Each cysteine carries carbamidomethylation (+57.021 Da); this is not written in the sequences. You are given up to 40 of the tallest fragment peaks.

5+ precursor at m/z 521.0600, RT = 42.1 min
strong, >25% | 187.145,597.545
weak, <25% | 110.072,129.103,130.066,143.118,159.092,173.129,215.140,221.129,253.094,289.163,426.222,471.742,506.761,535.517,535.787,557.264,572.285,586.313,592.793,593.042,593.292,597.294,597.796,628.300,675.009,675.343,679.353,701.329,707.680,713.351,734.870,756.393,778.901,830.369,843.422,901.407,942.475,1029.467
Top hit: TLTFDHSLEAQWTKWKAMHNR isolated at M+1, fairly high
PTMs: none; Molecular formula: C117H174N34O32S; Calculated monoisotopic mass: 2599.2754 Da; Source protein: Procathepsin L (CTSL, P07711); Protein positions: 18-38; Species: Homo sapiens; Order not fixed by the main ion series: T1-L2, T3-F4, H6-L8, A10-Q11, N20-R21
Fragment matches: {"y2": 289.163, "y3": 426.222, "y4": 557.264, "y5": 628.300, "y6": 756.393, "y7": 942.475, "y7 2+": 471.742, "y8 2+": 535.787, "y9 2+": 586.313, "y10 2+": 679.353, "y12 2+": 778.901, "y13 2+": 843.422, "y16 3+": 675.009, "y17 3+": 713.351, "b2": 215.140, "y11-NH3 2+": 734.870, "a2": 187.145, "int DH": 253.094, "H immonium": 110.072, "W immonium": 159.092, "y16 3+ 13C": 675.343}

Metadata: The material is from Homo sapiens. The data were collected using HCD fragmentation.